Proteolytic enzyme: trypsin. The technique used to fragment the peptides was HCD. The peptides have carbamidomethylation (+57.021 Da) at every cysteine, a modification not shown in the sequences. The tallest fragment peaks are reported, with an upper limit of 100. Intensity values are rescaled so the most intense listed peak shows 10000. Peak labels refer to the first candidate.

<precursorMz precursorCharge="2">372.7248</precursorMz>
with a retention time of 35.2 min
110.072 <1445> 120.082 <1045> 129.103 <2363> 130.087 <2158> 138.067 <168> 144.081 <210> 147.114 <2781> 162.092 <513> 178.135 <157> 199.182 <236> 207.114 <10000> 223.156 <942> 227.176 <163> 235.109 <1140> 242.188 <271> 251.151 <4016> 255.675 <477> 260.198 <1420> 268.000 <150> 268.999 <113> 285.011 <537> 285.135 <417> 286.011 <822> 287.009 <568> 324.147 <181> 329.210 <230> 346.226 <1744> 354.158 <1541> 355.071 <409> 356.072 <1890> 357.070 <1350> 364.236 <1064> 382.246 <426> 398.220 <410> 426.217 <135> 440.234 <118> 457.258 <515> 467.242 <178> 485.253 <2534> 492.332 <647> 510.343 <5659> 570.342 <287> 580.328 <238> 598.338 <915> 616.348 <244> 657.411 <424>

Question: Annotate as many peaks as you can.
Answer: [(147.114, "y1"), (260.198, "y2"), (510.343, "y4"), (255.675, "y4(2+)"), (657.411, "y5"), (329.210, "y5(2+)"), (235.109, "b2"), (485.253, "b4"), (598.338, "b5"), (129.103, "y1-18"), (130.087, "y1-17"), (242.188, "y2-18"), (492.332, "y4-18"), (354.158, "b3-18"), (467.242, "b4-18"), (580.328, "b5-18"), (207.114, "a2"), (457.258, "a4"), (570.342, "a5"), (199.182, "int. LL-28"), (223.156, "int. HL-28"), (227.176, "int. LL"), (251.151, "int. HL"), (285.135, "int. FH"), (364.236, "int. HLL"), (398.220, "int. FHL"), (110.072, "imm(H)"), (120.082, "imm(F)")]

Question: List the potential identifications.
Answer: SFHLLK
Estimated confidence: 85%

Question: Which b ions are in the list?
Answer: b2, b4 and b5.

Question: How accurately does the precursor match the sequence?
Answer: The error is +2.7 ppm relative to the theoretical m/z of 372.7238.

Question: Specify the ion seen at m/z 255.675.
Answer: What appears at m/z 255.675 is y4(2+), namely the last 4 residues (HLLK), charge 2+.